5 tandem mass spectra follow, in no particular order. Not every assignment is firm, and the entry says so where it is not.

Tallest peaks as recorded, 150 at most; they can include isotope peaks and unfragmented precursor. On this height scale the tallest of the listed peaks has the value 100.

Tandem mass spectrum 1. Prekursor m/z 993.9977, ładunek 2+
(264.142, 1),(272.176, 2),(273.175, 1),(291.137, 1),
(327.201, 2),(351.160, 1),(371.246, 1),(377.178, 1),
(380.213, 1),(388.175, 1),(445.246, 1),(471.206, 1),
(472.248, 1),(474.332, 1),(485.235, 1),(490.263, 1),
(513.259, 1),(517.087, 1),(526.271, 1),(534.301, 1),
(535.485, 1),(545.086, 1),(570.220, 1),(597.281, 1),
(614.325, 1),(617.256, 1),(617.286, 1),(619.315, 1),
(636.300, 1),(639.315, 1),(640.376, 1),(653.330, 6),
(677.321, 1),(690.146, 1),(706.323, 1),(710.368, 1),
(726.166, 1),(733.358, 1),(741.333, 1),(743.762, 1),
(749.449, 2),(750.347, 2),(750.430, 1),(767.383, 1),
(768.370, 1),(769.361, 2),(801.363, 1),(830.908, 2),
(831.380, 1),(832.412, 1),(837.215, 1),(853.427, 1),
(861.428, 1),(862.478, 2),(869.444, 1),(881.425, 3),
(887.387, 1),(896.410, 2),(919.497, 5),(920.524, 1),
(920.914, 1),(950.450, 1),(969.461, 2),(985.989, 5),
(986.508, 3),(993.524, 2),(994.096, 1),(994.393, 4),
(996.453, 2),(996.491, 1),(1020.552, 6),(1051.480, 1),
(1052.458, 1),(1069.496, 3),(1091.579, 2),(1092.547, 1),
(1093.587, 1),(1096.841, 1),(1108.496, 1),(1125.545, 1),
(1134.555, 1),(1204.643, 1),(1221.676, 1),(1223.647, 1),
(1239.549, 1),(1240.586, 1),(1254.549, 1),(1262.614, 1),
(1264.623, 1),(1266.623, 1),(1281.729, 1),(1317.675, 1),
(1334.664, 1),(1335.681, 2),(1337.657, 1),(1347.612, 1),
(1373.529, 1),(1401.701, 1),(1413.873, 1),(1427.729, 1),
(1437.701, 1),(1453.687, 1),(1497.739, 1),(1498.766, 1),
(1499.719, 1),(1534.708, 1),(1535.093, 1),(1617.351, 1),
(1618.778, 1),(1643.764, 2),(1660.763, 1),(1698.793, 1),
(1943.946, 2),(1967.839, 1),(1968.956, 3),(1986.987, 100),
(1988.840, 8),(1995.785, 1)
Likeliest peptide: INVYYNEATGNK[hydroxyisobutyryl]YVPR
Assignment confidence: highly likely
Calculated monoisotopic mass: 1985.9847 Da; Stretches of unproven order: I1-V3, P15-R16
Interpreted peaks:
272.176	y2
327.201	b3
371.246	y3
472.248	b4-H2O
490.263	b4
534.301	y4
636.300	b5-NH3
653.330	b5
750.347	b6-NH3
767.383	b6
830.908	y13(2+)
862.478	y6
896.410	b7
919.497	y7
1020.552	y8
1051.480	b9-NH3
1091.579	y9
1108.496	b10-NH3
1239.549	b11
1334.664	y11
1453.687	b12
1497.739	y12
1643.764	y13-NH3
1660.763	y13
1698.793	b14-NH3
1986.987	precursor

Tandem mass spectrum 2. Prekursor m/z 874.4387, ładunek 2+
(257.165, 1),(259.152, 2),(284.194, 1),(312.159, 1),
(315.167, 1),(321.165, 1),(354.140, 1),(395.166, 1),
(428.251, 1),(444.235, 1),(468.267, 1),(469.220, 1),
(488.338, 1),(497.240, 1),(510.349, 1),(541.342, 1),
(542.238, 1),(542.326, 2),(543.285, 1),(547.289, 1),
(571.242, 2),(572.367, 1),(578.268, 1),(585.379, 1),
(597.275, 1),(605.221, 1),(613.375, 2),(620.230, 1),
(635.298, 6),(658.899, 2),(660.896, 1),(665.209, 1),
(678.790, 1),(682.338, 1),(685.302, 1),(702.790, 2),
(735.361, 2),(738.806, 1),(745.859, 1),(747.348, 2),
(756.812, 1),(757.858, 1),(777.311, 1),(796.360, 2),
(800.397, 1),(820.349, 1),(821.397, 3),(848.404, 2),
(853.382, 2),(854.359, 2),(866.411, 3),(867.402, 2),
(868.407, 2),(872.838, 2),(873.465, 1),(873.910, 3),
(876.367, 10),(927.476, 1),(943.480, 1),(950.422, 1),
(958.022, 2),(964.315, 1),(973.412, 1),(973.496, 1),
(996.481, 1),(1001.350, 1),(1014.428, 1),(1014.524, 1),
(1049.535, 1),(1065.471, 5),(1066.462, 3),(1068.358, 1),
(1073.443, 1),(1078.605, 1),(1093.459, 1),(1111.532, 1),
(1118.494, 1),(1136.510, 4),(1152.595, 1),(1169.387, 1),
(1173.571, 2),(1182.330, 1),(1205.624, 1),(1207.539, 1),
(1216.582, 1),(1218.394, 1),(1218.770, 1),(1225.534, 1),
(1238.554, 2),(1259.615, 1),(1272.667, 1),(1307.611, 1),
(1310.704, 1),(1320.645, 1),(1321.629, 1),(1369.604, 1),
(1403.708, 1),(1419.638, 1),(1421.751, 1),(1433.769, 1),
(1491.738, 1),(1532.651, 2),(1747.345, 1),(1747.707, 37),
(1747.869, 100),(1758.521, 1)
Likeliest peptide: GK[Lactyl]GILAADESVGTMGNR
Assignment confidence: about even
Interpreted peaks:
315.167	b3
428.251	b4
541.342	b5
578.268	y5
635.298	y6
745.859	y15(2+)
821.397	y8
927.476	b9
950.422	y9
1014.524	b10
1065.471	y10
1118.494	y11-H2O
1136.510	y11
1152.595	b12-H2O
1207.539	y12
1320.645	y13
1747.869	precursor

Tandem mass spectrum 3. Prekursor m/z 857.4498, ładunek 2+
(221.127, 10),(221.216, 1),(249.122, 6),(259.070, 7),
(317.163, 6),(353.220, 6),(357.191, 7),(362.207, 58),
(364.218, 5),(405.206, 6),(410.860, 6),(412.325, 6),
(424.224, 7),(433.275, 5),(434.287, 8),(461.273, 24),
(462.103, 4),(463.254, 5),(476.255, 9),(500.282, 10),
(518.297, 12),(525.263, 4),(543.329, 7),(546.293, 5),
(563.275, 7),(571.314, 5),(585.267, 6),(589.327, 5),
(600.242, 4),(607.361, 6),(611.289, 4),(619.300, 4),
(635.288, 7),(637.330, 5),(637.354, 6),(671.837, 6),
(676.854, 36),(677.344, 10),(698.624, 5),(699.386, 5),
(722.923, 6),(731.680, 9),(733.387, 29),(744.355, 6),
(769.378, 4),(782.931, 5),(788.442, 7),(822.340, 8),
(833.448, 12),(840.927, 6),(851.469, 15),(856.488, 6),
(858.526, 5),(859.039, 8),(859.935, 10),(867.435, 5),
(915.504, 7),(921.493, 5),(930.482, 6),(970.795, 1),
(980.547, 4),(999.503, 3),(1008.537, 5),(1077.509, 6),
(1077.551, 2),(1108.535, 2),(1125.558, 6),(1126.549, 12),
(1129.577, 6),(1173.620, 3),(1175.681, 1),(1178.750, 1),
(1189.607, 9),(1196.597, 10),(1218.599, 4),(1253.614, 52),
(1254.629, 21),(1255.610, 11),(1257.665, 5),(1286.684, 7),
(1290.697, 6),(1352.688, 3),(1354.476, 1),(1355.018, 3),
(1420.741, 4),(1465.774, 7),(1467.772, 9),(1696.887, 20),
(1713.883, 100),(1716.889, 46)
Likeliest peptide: TFIVGAQM[Oxidation]NVKEFK[hydroxyisobutyryl]
Assignment confidence: about even
Not ruled out: TFIVGAQM[Oxidation]NVK[hydroxyisobutyryl]EFK - less likely
Too few site-determining ions to place the modification firmly.
Interpreted peaks (first sequence):
221.127	a2
249.122	b2
362.207	b3
461.273	b4
500.282	b5-H2O
518.297	b5
563.275	y8(2+)
571.314	b6-H2O
589.327	b6
637.354	y4
676.854	y11(2+)
699.386	b7-H2O
733.387	y12(2+)
833.448	y6-NH3
1077.551	b10
1108.535	y8-NH3
1125.558	y8
1196.597	y9
1253.614	y10
1352.688	y11
1465.774	y12
1713.883	precursor

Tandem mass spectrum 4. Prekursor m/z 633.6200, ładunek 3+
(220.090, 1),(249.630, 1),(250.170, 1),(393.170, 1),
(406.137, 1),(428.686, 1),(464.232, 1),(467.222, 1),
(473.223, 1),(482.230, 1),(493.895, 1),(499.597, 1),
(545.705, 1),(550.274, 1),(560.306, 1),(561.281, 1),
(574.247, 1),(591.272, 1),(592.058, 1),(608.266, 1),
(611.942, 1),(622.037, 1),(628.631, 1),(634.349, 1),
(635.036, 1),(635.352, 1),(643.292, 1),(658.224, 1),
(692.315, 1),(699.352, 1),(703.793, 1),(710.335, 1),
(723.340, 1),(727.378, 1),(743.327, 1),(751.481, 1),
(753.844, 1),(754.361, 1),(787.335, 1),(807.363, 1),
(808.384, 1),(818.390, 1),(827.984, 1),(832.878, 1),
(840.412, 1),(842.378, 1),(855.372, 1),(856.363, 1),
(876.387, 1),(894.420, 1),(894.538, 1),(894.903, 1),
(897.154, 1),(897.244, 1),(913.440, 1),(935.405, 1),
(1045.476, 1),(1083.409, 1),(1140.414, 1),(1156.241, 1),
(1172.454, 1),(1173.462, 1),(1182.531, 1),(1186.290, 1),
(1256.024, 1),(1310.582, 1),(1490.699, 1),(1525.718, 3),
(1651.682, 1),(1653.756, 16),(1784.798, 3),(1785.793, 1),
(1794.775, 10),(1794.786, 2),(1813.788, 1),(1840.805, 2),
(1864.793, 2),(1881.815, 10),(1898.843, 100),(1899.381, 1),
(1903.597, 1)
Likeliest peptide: NMEK[hydroxyisobutyryl]EHMDAINHDTK
Assignment confidence: less likely
Interpreted peaks:
591.272	y10(2+)
727.378	y6
855.372	b6
913.440	y8
1310.582	y11
1651.682	b13
1653.756	y13
1784.798	y14
1785.793	y14 M+1
1898.843	precursor

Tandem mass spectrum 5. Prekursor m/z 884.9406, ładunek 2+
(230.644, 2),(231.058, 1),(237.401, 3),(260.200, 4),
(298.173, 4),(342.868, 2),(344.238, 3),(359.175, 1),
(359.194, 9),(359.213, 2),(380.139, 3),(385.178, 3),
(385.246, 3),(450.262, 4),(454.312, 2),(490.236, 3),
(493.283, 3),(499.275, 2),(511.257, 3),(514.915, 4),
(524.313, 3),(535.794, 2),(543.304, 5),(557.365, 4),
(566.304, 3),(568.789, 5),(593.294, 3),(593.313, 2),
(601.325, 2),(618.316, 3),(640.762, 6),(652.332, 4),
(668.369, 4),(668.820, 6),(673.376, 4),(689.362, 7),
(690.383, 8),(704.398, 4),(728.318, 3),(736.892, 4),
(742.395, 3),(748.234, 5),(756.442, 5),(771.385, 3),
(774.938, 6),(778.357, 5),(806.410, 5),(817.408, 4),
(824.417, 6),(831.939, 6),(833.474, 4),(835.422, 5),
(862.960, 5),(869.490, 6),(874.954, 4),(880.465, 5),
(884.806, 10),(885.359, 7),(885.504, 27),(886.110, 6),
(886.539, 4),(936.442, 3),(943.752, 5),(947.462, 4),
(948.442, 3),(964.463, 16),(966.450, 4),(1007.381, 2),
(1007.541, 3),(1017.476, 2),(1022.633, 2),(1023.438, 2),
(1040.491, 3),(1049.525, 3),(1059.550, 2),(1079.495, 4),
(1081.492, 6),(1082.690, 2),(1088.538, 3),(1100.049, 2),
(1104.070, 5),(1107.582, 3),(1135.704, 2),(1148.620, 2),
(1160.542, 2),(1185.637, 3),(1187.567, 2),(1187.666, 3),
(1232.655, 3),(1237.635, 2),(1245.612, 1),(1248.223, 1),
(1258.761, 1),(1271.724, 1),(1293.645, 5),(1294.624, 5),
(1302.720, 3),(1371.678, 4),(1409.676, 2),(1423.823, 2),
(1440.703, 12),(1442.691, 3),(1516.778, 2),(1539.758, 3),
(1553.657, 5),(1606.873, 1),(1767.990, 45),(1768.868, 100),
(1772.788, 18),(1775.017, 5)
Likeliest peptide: TQVFK[hydroxyisobutyryl]DFSELEPDK
Assignment confidence: about even
Interpreted peaks:
359.194	y3
511.257	b8-H2O(2+)
601.325	y5
690.383	b5
817.408	y7
964.463	y8
1079.495	y9
1293.645	y10
1440.703	y11
1539.758	y12
1768.868	precursor

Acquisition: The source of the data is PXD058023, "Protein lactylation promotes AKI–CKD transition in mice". The sample was sourced from Mus musculus. Protease: trypsin. Instrument of acquisition: timsTOF Pro. These are deconvoluted peaks, so an ion of higher charge, the precursor included, can appear at its 1+ m/z.